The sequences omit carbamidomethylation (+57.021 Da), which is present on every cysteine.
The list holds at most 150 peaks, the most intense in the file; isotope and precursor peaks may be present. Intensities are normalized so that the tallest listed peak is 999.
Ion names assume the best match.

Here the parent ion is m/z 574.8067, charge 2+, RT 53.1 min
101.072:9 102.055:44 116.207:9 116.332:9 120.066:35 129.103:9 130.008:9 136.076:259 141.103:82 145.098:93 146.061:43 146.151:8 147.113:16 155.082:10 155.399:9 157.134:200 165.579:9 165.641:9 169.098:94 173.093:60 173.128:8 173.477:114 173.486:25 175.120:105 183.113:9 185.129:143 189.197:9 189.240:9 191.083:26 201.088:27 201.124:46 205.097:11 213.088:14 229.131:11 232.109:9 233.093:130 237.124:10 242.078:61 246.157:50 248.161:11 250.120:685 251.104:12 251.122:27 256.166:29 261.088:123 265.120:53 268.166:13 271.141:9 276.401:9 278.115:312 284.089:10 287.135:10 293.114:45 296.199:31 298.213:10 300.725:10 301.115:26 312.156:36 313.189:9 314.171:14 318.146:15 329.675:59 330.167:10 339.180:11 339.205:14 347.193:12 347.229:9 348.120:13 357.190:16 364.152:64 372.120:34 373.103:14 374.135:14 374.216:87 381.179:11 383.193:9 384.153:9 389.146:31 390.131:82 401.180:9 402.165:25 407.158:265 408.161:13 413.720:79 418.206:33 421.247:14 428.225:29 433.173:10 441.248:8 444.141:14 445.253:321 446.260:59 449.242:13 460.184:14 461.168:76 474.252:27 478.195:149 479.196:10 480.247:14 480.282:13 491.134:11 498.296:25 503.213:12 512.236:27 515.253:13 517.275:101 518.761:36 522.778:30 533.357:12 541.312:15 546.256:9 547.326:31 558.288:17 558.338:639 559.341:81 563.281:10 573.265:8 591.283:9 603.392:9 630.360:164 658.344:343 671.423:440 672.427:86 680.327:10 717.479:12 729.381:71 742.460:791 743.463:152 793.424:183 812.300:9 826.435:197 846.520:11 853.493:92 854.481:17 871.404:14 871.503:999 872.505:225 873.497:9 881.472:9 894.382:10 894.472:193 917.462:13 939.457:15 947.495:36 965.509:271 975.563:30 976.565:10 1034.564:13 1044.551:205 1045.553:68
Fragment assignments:
175.120,y1 +R
246.157,y2 +A
374.216,y3 +Q
445.253,y4 +A
558.338,y5 +L
671.423,y6 +I
742.460,y7 +A
871.503,y8 +E
1034.564,y9 +Y
278.115,b2 +NY
407.158,b3 +E
478.195,b4 +A
591.283,b5 +I
229.131,y2-NH3
357.190,y3-NH3
428.225,y4-NH3
541.312,y5-NH3
853.493,y8-H2O
854.481,y8-NH3
261.088,b2-NH3
389.146,b3-H2O
390.131,b3-NH3
460.184,b4-H2O
461.168,b4-NH3
250.120,a2
563.281,a5
157.134,AI-CO internal
173.093,EA-CO internal
185.129,AI internal
201.088,EA internal
265.120,YE-CO internal
271.141,AQA internal
293.114,YE internal
298.213,AIL internal
313.189,LAQ internal
314.171,EAI internal
364.152,YEA internal
101.072,Q immonium
102.055,E immonium
136.076,Y immonium
251.122,a2 M+1
408.161,b3 M+1
446.260,y4 M+1
479.196,b4 M+1
559.341,y5 M+1
672.427,y6 M+1
743.463,y7 M+1
872.505,y8 M+1
First choice: NYEAILAQAR
Confidence in the match: confident
Modifications: none | Cleavages seen: 9 of 9 | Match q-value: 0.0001 | Source protein: ATP synthase F0, B' subunit, putative (DVU_0780, Q72DZ9) | Location: 54-63 | Neutral mass: 1147.599 Da | Residues whose order the peaks leave open: none

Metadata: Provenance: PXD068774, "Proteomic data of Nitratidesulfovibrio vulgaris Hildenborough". The biological material was derived from Nitratidesulfovibrio vulgaris str. Hildenborough. Recorded for this sample: strain: Hildenborough DSM 644; material: whole cell pellet; treatment: no sulfamethoxazole; dose: 0 µM; medium: hydrogen, acetate, sulfate; time: day 31, late stationary phase; extract: tryptic digest of crude extract. Enzymatic digestion was performed using trypsin. The instrument in this experiment was Orbitrap Fusion; ions were fragmented by HCD.